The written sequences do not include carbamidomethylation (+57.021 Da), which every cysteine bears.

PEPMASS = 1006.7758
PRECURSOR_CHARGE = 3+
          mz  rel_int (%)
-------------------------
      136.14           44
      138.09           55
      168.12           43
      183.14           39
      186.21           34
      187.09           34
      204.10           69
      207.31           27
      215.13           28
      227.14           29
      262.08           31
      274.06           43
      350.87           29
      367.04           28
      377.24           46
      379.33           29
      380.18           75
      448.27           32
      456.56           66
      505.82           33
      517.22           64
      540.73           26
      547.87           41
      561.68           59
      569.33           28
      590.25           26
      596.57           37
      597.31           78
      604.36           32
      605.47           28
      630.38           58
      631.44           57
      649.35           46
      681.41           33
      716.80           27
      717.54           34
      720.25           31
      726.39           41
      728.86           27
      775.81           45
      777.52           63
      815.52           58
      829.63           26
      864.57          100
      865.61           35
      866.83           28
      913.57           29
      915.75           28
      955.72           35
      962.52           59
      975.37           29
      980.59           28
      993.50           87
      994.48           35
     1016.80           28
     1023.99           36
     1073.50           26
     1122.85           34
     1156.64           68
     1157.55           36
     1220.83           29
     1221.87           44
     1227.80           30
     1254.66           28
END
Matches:
- VLS(ph)PLRS(ph)PPLIGSESAYESFLS(ph)ADDK, 98%
Modified residues: phosphorylation on S3, phosphorylation on S7 and phosphorylation on S22 | Theoretical neutral mass: 3017.3113 Da | Backbone bonds with an ion: 9 of 25 | Source protein: Microtubule-associated protein 1B (MAP1B, P46821) | Location: 1394-1419 | Order taken from the database: V1-S3, P4-L5, R6-S7, P8-L10, I11-A16, Y17-E18, S19-S22, D25-K26
Ion assignments: imm(Y) 136.14, y2 262.08, y3 377.24, b4-H3PO4 379.33, b3 380.18, y4 448.27, y5-H3PO4 517.22, b5 590.25, y6-H3PO4 630.38, y7-H3PO4 777.52, b7 913.57, b17-H3PO4^2 915.75, y8 962.52, y9-H3PO4 or b8-NH3 993.50, y9-H2O 1073.50, y10-H3PO4 1156.64, y10-H3PO4 M+1 1157.55, b10 1220.83, y10 1254.66

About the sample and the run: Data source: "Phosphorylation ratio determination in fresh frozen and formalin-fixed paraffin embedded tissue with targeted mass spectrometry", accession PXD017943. Taxon: Homo sapiens. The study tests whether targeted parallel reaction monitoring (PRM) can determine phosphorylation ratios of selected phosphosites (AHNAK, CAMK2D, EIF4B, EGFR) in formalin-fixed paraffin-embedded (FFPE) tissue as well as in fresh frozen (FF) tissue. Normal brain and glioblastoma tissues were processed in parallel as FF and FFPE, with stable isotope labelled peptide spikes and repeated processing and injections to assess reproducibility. Conditions of this sample: material: fresh frozen brain tissue; clinical group: glioblastoma multiforme. The mass spectrometer used for acquisition was Orbitrap Fusion Lumos. Fragments were measured at unit resolution, so match them within 0.5 m/z.